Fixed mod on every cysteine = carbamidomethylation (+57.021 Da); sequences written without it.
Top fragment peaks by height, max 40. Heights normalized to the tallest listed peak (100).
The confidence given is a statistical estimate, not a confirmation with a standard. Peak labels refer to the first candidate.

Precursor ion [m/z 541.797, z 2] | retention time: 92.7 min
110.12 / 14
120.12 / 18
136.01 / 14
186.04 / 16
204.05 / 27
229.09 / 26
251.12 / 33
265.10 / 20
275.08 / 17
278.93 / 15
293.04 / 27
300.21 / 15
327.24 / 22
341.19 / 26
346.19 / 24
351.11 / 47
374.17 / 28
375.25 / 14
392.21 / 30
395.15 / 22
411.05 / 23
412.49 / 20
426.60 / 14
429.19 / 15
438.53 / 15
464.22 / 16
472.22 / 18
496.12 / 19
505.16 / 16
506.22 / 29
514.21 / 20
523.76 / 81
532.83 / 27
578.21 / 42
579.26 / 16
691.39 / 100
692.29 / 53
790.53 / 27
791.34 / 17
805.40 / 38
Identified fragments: y2 = 204.05, y3 = 351.11, y4 = 464.22, y5 = 578.21, y6 = 691.39, y6²⁺ = 346.19, y7 = 790.53, b2 = 293.04, b3 = 392.21, b4 = 505.16, y2-H2O = 186.04, b2-H2O = 275.08, b3-H2O = 374.17, a2 = 265.10, prec-H2O²⁺ = 532.83, imm(F) = 120.12, imm(Y) = 136.01, y5 iso1 = 579.26, y6 iso1 = 692.29, y7 iso1 = 791.34
ID: [Formyl]-YTVINLFGK
Posterior probability: 85%
Competing matches: none of these, 15%
Modified residues: formylation on the N-terminus; Explained intensity: 55%; Protein: Titin (TTN, Q8WZ42); Order not shown by the fragments: Y1-T2, G8-K9

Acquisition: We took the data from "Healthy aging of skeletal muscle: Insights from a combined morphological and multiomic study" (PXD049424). The sample derives from Homo sapiens. Experimental condition: material: skeletal muscle biopsy; clinical group: healthy (no neuromuscular disorder); extract: whole tissue protein lysate, tryptic digest. Protein digestion was performed with trypsin. Setup: Orbitrap Fusion Lumos, HCD. MS2 resolution: low (0.5 m/z tolerance).